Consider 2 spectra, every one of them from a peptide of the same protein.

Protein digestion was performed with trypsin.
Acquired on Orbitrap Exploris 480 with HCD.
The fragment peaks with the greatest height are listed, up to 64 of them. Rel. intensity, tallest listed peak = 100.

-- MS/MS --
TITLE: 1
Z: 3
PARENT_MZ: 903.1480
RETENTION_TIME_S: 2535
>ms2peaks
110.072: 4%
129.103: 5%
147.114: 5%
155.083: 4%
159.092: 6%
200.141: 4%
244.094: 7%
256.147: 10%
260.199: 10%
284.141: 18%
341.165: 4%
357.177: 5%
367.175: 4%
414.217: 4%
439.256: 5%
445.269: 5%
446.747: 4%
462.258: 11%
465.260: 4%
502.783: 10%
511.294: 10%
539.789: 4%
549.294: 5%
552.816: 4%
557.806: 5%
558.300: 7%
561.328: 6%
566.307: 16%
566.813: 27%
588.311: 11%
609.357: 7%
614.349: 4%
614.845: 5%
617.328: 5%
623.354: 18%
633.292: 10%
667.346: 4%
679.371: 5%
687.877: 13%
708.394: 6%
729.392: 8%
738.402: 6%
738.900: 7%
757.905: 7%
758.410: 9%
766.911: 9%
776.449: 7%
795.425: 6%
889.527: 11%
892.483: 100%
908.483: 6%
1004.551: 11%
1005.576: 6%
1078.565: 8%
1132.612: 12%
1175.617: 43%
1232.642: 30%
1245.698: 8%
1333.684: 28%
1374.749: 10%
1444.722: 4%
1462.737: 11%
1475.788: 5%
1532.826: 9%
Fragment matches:
- 110.072: imm(H)
- 129.103: y1-H2O
- 147.114: y1
- 155.083: internal-GP
- 159.092: imm(W)
- 200.141: b2
- 244.094: internal-DQ
- 256.147: internal-PW-CO
- 260.199: y2
- 284.141: internal-PW
- 341.165: internal-GPW
- 357.177: internal-LDQ
- 367.175: internal-HQT
- 439.256: internal-PLLD
- 445.269: b8 2+
- 446.747: y8 2+
- 462.258: y4
- 465.260: b4
- 502.783: b9 2+
- 539.789: y9 2+
- 557.806: b10-H2O 2+
- 558.300: b10-NH3 2+
- 561.328: y5
- 566.307: b5
- 566.813: b10 2+
- 588.311: y10 2+
- 614.349: b11-H2O 2+
- 614.845: b11-NH3 2+
- 623.354: b11 2+
- 633.292: internal-PSFVSD
- 667.346: y12 2+
- 679.371: b12-NH3 2+
- 687.877: b12 2+
- 708.394: y6
- 729.392: b13-H2O 2+
- 738.402: b13 2+
- 738.900: b13 2+ M+1
- 757.905: b14-H2O 2+
- 758.410: b14-H2O 2+ M+1
- 766.911: b14 2+
- 776.449: b7
- 795.425: y7
- 889.527: b8
- 892.483: y8
- 908.483: b16 2+
- 1004.551: b9
- 1078.565: y9
- 1132.612: b10
- 1175.617: y10
- 1232.642: y11
- 1245.698: b11
- 1333.684: y12
- 1374.749: b12
- 1444.722: y13-H2O
- 1462.737: y13
- 1475.788: b13
- 1532.826: b14
Leading candidate: AKHQTPLLDQLETGPWPSFVSDIK
Est. probability: 0.99

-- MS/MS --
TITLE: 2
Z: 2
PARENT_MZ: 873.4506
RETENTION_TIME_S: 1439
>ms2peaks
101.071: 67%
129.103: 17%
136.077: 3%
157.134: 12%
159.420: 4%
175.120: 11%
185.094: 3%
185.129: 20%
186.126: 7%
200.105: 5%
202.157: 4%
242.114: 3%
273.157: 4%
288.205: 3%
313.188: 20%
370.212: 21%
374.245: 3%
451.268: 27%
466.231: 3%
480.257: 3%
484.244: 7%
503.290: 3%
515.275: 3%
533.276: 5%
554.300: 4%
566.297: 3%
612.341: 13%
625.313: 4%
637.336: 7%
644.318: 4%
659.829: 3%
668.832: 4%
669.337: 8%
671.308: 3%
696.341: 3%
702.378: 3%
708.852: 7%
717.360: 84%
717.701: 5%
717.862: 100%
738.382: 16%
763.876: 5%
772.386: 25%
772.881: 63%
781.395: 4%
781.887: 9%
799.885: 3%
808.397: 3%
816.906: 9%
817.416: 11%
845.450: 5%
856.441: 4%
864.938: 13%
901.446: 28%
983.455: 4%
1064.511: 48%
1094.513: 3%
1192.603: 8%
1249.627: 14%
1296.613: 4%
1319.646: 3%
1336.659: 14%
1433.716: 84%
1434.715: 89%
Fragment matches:
- 101.071: imm(Q)
- 136.077: imm(Y)
- 157.134: a2
- 175.120: y1
- 185.094: internal-PS
- 185.129: b2
- 186.126: internal-GK
- 200.105: internal-AQ
- 242.114: internal-PSG
- 273.157: internal-SGK
- 288.205: y2
- 313.188: b3
- 370.212: internal-PSGK
- 451.268: y3
- 533.276: internal-PSGKY
- 554.300: b6
- 566.297: y4
- 625.313: y10 2+
- 637.336: y5
- 659.829: y11-H2O 2+
- 668.832: y11 2+
- 696.341: internal-PSGKYY
- 708.852: y12-NH3 2+
- 717.360: y12 2+
- 717.862: y12 2+ M+1
- 738.382: y6
- 772.386: y13-H2O 2+
- 772.881: y13-NH3 2+
- 781.395: y13 2+
- 808.397: y14-NH3 2+
- 816.906: y14 2+
- 845.450: b8
- 864.938: prec-NH3 2+
- 901.446: y7
- 1064.511: y8
- 1192.603: y9
- 1249.627: y10
- 1319.646: y11-NH3
- 1336.659: y11
- 1433.716: y12
- 1434.715: y12 M+1
Leading candidate: LAQPSGKYYTADYLR
Est. probability: 0.99

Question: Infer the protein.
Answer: Dissimilatory-type sulfite reductase subunit alpha (dsrA, A0A4P6I528, Solidesulfovibrio carbinolicus).

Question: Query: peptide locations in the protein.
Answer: AKHQTPLLDQLETGPWPSFVSDIK (2-25), LAQPSGKYYTADYLR (102-116).

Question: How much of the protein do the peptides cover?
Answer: Covered: 39 of 437 residues = 9%.